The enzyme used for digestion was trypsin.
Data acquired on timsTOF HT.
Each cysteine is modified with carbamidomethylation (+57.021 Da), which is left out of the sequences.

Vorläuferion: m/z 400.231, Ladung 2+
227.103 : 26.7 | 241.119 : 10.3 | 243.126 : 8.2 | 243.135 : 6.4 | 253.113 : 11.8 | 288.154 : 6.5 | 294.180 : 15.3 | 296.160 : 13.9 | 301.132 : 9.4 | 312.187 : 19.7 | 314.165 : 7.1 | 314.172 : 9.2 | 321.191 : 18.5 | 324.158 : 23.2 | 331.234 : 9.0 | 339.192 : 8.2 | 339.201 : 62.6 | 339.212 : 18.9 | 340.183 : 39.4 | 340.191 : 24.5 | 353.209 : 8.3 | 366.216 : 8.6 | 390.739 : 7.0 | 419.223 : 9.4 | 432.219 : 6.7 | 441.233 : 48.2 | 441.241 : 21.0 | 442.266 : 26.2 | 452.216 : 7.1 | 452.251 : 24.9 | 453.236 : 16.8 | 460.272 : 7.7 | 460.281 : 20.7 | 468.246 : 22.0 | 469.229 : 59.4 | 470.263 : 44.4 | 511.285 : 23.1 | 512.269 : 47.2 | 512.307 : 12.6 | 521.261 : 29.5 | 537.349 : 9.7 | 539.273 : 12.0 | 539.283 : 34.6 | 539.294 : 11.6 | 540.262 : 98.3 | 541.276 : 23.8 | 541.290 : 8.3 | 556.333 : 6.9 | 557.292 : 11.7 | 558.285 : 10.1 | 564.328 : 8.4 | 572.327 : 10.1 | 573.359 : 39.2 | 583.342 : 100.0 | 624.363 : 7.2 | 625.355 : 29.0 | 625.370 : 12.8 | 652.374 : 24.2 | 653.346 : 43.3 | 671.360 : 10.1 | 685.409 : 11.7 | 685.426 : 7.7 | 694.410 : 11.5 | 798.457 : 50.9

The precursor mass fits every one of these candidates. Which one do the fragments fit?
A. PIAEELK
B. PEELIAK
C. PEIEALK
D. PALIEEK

Pick C, PEIEALK.

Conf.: very likely
Matched peaks: [(540.262, "b5"), (469.229, "b4"), (441.233, "a4"), (512.269, "a5"), (653.346, "b6"), (340.183, "b3"), (573.359, "y5"), (625.355, "a6"), (227.103, "b2"), (442.266, "y4-H2O"), (460.281, "y4"), (312.187, "a3"), (296.160, "int. IEA-H2O"), (314.172, "int. IEA"), (331.234, "y3"), (556.333, "y5-NH3")]